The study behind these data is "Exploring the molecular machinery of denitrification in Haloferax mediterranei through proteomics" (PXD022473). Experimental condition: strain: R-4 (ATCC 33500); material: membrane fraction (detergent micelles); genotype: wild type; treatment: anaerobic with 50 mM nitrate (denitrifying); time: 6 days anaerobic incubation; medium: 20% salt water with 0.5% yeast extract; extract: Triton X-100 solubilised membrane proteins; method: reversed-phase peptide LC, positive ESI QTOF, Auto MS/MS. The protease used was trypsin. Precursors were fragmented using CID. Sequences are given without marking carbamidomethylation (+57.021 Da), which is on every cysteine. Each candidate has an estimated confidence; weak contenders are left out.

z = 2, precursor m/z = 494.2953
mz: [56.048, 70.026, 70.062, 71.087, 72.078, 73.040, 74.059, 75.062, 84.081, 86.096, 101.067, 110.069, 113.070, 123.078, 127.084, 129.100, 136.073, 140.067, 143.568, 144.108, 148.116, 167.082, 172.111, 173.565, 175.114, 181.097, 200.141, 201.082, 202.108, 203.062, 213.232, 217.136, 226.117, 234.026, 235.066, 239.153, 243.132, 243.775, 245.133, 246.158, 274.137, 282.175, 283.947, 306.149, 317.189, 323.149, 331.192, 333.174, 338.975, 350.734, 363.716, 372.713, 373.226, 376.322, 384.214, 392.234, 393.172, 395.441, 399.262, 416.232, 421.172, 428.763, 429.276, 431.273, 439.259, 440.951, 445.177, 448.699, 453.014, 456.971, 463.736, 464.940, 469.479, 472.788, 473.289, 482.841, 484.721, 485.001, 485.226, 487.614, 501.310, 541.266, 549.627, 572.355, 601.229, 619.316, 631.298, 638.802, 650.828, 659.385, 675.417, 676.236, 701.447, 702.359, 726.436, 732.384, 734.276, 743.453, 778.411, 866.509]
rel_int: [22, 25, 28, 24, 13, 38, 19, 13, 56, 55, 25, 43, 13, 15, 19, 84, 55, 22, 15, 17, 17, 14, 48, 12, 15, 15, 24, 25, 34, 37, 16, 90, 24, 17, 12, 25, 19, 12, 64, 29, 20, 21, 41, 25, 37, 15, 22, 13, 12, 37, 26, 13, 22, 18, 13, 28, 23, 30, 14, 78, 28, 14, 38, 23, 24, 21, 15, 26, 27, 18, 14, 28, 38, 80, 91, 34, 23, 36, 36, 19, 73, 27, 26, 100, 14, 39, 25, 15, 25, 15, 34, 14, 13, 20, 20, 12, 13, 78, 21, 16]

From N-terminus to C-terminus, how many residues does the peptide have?
Length: 9 residues.

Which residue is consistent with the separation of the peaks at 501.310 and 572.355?
Taking the difference yields 71.045, in agreement with alanine (A), residue mass 71.037.

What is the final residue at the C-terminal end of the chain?
Arginine, written R.

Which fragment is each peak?
y2 +AR 246.158; y3 +A 317.189; y5 +AL 501.310; y6 +A 572.355; y7 +K(+43.01) 743.453; y8(2+) +L 428.763; b2 +ML 245.133; b3 +K(+43.01) 416.232; y7-NH3 726.436; y7-NH3(2+) 363.716; a2 217.136; imm L/I 86.096

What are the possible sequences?
1. MLK(+43.01)AALAAR | 0.90